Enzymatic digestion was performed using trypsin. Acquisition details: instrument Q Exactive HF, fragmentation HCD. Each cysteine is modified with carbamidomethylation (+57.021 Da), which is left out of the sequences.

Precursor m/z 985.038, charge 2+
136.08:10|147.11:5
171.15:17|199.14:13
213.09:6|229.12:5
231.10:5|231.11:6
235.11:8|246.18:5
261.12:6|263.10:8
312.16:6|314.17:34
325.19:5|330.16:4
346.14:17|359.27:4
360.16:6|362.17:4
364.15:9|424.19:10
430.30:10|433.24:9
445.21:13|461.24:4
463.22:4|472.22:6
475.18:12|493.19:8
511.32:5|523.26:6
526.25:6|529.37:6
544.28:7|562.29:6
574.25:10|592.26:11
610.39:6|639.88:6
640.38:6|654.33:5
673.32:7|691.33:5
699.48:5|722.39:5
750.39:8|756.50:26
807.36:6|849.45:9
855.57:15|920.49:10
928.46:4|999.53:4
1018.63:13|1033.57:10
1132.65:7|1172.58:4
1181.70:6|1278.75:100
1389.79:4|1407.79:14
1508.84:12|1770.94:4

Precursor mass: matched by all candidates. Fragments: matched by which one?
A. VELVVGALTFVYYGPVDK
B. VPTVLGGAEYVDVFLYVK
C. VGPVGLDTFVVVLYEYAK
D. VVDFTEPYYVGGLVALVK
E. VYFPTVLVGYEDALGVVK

The answer is D.

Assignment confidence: high, 99%
Ions assigned: 136.08: Y immonium; 147.11: y1; 171.15: a2; 199.14: b2; 213.09: internal TE-H2O; 231.10: internal TE; 235.11: internal DF-CO; 246.18: y2; 261.12: internal PY; 263.10: internal DF; 314.17: b3; 346.14: internal DFT-H2O; 359.27: y3; 362.17: internal VDF; 364.15: internal DFT; 424.19: internal PYY; 430.30: y4; 433.24: a4; 461.24: b4; 463.22: internal VDFT; 493.19: internal DFTE; 523.26: internal PYYV; 529.37: y5; 544.28: b5-H2O; 562.29: b5; 639.88: y12^2; 640.38: y12^2 M+1; 673.32: b6-H2O; 691.33: b6; 699.48: y7; 756.50: y8; 855.57: y9; 1018.63: y10; 1181.70: y11; 1278.75: y12; 1389.79: y13-H2O; 1407.79: y13; 1508.84: y14; 1770.94: y16